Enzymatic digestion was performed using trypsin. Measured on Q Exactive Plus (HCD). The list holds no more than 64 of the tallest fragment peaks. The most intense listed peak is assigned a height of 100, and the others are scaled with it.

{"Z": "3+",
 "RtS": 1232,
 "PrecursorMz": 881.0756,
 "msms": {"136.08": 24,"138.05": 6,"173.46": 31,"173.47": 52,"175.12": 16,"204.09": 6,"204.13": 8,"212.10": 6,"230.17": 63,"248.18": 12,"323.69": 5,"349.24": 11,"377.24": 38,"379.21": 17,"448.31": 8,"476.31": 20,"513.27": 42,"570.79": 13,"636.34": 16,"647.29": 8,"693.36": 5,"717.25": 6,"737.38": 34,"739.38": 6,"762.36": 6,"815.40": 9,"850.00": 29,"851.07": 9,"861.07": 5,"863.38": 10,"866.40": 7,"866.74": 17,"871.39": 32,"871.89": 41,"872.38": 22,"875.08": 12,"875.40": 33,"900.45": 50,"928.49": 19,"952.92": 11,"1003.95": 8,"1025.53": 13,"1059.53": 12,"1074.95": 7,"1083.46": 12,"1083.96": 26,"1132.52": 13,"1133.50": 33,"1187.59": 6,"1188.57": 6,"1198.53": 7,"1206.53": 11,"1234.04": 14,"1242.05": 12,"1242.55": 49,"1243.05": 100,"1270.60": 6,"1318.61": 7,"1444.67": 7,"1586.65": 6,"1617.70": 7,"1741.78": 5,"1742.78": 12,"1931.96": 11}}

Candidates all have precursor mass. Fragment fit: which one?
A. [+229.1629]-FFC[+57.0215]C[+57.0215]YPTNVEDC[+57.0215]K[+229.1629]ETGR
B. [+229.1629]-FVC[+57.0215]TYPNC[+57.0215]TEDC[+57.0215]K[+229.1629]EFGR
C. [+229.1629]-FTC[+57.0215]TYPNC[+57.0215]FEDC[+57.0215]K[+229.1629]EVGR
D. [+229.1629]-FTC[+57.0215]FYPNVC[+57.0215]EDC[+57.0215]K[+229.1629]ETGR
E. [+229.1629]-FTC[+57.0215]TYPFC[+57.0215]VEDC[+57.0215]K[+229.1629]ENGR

B: [+229.1629]-FVC[+57.0215]TYPNC[+57.0215]TEDC[+57.0215]K[+229.1629]EFGR. Matched b and y ions per candidate: 3 for A, 14 for B, 4 for C, 3 for D and 4 for E.

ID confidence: 99%
Peak annotations:
230.17,cleaved tag
900.45,b5+
513.27,y6++
871.89,y12++ isotope
377.24,b1+
737.38,b4+
875.40,precursor-NH3+++
871.39,y12++
1083.96,y15++ isotope
136.08,imm. Y
476.31,b2+
379.21,y3+
636.34,b3+
175.12,y1+
1025.53,y6+
570.79,y7++
875.08,precursor-H2O+++
1083.46,y15++
952.92,y13++
349.24,a1+
448.31,a2+
1074.95,y15-NH3++
762.36,int. EDC[+57.0215]K[+229.1629]
717.25,int. PNC[+57.0215]TED
1741.78,y12+